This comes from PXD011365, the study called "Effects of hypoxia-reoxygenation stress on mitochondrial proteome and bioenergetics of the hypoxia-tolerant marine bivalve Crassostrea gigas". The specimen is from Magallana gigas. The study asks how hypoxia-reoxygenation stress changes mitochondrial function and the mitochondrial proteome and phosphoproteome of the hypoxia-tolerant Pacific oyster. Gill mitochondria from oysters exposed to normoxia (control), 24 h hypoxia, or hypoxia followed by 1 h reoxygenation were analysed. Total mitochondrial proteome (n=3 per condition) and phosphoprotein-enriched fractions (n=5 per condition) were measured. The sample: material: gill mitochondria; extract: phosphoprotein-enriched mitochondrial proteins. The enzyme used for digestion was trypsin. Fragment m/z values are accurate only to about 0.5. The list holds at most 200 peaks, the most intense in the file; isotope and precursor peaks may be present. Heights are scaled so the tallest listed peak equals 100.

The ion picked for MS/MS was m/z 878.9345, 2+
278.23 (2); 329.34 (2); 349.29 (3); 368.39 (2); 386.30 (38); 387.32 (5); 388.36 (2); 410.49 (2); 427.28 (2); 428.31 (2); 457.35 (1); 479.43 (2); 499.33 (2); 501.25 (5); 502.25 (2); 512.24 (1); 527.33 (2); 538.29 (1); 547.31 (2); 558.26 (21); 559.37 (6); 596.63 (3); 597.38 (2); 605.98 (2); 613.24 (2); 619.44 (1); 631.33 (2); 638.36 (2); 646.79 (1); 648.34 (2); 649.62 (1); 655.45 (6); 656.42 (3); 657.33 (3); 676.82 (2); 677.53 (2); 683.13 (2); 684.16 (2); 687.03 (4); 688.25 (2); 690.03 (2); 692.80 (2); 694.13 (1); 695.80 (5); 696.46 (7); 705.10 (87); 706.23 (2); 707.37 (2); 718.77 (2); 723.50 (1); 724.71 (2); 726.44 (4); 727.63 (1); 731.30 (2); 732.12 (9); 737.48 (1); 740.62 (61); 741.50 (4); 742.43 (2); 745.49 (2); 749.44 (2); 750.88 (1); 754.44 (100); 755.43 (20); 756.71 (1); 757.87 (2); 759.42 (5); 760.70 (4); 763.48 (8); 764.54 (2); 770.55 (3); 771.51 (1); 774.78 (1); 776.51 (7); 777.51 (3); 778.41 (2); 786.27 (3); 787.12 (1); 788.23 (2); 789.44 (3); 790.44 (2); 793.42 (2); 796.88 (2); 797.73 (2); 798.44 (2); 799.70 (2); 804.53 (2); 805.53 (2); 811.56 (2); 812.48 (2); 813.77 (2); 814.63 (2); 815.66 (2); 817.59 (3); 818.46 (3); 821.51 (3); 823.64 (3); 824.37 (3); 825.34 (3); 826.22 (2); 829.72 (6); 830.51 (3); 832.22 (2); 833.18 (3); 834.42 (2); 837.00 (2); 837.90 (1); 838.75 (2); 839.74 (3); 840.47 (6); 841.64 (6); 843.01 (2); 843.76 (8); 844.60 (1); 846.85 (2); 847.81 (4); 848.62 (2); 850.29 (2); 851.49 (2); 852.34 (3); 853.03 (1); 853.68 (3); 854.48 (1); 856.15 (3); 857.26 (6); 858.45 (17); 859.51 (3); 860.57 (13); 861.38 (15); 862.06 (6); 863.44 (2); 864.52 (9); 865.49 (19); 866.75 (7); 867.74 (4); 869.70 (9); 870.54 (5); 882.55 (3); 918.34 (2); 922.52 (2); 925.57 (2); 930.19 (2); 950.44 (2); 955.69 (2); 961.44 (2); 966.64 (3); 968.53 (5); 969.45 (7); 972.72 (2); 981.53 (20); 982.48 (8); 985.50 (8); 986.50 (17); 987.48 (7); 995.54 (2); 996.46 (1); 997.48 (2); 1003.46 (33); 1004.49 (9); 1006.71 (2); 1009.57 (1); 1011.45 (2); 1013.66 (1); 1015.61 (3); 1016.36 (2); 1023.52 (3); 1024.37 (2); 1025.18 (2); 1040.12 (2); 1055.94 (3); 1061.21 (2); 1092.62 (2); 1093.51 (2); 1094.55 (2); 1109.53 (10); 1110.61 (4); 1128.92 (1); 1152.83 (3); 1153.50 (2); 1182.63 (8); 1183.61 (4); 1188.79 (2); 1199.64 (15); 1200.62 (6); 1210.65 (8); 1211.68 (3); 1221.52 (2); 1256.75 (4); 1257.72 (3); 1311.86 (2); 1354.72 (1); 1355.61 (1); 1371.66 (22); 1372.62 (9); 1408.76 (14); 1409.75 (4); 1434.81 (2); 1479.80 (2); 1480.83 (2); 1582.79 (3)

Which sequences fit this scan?
YNAPTTQVQPVGDPNR
ID confidence: 99%

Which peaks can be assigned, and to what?
386.30 y3 | 501.25 y4 | 558.26 y5 | 657.33 y6 | 754.44 y7 | 882.55 y8 | 981.53 y9 | 1109.53 y10 | 1210.65 y11 | 1408.76 y13 | 705.10 y13++ | 740.62 y14++ | 278.23 b2 | 349.29 b3 | 648.34 b6 | 776.51 b7 | 1003.46 b9 | 1199.64 b11 | 1256.75 b12 | 1371.66 b13 | 1582.79 b15 | 864.52 y8-H2O | 865.49 y8-NH3 | 759.42 b7-NH3 | 858.45 b8-NH3 | 985.50 b9-H2O | 986.50 b9-NH3 | 1182.63 b11-NH3 | 869.70 prec-H2O++ | 387.32 y3 isotope | 502.25 y4 isotope | 559.37 y5 isotope | 755.43 y7 isotope | 777.51 b7 isotope | 859.51 b8-NH3 isotope | 982.48 y9 isotope | 987.48 b9-NH3 isotope | 1004.49 b9 isotope | 1110.61 y10 isotope | 1183.61 b11-NH3 isotope | 1200.62 b11 isotope | 1211.68 y11 isotope | 1257.72 b12 isotope | 1372.62 b13 isotope | 1409.75 y13 isotope

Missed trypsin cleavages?
None.

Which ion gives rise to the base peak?
That's y7 at m/z 754.44, in other words the last 7 residues (PVGDPNR), charge 1+.

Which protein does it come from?
C-jun-amino-terminal kinase-interacting protein 4 (CGI_10006022, K1P9J9), residues 714 to 729 (other genes whose proteins hold it: 1).